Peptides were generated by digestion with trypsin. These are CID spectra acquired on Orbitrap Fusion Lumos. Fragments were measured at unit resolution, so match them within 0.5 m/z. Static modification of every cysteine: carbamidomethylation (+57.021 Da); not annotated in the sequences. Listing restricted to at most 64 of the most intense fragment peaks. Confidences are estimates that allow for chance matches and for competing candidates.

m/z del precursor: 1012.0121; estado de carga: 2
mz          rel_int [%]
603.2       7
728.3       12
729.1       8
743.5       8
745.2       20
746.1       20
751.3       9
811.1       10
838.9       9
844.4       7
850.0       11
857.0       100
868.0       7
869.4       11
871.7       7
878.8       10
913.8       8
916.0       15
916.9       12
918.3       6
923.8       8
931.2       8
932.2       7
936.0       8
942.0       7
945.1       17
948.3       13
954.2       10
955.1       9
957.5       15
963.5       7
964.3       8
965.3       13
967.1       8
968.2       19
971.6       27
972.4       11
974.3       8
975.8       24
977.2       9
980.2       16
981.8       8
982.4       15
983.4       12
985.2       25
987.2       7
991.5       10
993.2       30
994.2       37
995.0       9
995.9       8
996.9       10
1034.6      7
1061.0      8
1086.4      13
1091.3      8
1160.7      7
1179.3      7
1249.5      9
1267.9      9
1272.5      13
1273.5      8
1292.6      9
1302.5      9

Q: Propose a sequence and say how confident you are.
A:
1) FYPEDVADELIQEITLK [almost certain, 99%]

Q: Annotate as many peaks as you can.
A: 603.2 (y5) | 751.3 (b6) | 844.4 (y7) | 857.0 (y15^2) | 957.5 (y8) | 1086.4 (y9) | 1179.3 (b10) | 1272.5 (y11) | 1273.5 (y11 M+1) | 1292.6 (b11)

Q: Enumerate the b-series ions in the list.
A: b6, b10 and b11.

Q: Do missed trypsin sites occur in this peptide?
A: There are none.

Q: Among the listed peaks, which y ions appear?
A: y5, y7, y8, y9, y11 and y15.

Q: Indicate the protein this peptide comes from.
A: Moesin/ezrin/radixin homolog 1 (PIBRA_LOCUS9888, A0A9P0TKZ3, Pieris brassicae), residues 87 to 103; number of other genes with the same peptide: 1.